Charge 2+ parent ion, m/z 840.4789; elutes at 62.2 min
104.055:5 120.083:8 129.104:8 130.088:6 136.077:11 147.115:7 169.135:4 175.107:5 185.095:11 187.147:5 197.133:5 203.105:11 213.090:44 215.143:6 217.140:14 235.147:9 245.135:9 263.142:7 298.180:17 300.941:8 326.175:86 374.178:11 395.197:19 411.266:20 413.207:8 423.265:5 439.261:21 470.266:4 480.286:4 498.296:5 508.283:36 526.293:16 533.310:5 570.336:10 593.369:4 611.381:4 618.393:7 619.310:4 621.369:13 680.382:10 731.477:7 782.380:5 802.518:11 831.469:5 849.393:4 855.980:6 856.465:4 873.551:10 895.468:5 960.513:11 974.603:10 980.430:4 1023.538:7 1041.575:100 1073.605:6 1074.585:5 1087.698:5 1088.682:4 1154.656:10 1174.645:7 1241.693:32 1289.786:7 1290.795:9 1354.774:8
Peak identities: [(147.115, "y1 +K"), (423.265, "y3 +YL"), (570.336, "y4 +F"), (1041.575, "y9"), (1154.656, "y10 +I"), (1241.693, "y11 +S"), (1354.774, "y12 +I"), (213.090, "b2 +PD"), (326.175, "b3 +L"), (439.261, "b4 +I"), (526.293, "b5 +S"), (129.104, "y1-H2O"), (130.088, "y1-NH3"), (508.283, "b5-H2O"), (621.369, "b6-H2O"), (185.095, "a2"), (298.180, "a3"), (411.266, "a4"), (498.296, "a5"), (831.469, "prec-H2O++"), (120.083, "immonium F"), (136.077, "immonium Y")]
Top candidate: PDLISIPTSSVFYLK
P(correct): 0.99
Modifications: none
Chemical formula: C80H126N16O23
Calculated mass: 1678.9182 Da
Precursor error: +14.9 ppm
Protein: Peptide ABC transporter substrate-binding protein (RAK27_15790, A0AAW9JWV7)
Taxon: Carnobacterium maltaromaticum
Observed mass: 1678.943 Da

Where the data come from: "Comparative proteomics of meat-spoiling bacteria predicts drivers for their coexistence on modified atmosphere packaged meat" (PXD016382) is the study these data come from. Digestion of the proteins employed trypsin. Run on Q Exactive HF-X, fragmented with HCD.